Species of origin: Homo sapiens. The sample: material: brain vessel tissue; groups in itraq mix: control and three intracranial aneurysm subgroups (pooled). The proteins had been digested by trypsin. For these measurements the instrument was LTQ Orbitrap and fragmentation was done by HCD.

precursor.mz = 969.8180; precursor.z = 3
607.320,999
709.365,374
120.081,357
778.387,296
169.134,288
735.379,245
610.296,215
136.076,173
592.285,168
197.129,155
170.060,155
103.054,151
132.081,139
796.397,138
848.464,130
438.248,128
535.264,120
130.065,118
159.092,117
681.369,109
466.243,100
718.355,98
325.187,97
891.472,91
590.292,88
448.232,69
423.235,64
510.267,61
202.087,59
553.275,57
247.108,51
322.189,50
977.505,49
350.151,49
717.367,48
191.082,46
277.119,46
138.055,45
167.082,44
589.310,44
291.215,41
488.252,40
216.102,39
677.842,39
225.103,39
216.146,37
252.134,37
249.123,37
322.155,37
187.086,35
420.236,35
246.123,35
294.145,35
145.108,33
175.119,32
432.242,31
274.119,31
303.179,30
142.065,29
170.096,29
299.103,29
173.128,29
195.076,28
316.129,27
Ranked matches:
1) [iTRAQ4plex]-ASYSGVSLFSNPVQYWEIQPSTFR	99%
Modified residues: an iTRAQ 4-plex tag on the N-terminus; Chemical formula: C132[13C]3H195N32[15N]O39; Calculated monoisotopic mass: 2906.4361 Da; Mass error: -1.3 ppm; Intensity explained: 79%; Protein's organism: Homo sapiens; Precursor neutral mass: 2906.432 Da; Stretches of unproven order: L8-W16
Assigned peaks:
immonium F	120.081
immonium Y	136.076
cleaved tag	145.108
immonium W	159.092
int(PV-CO)	169.134
y1	175.119
int(PV)	197.129
b1	216.146
int(TF)	249.123
b2	303.179
int(WE)	316.129
int(YW-CO)	322.155
y2	322.189
int(PVQ)	325.187
int(YW)	350.151
y3	423.235
a3	438.248
b3-H2O	448.232
b3	466.243
int(PVQY)	488.252
y4	510.267
b4-H2O	535.264
b4	553.275
y5-H2O	589.310
y5-NH3	590.292
b5-H2O	592.285
y5	607.320
b5	610.296
a6	681.369
b6	709.365
y6-H2O	717.367
y6-NH3	718.355
y6	735.379
b7-H2O	778.387
b7	796.397
y7	848.464
b8-H2O	891.472
y8	977.505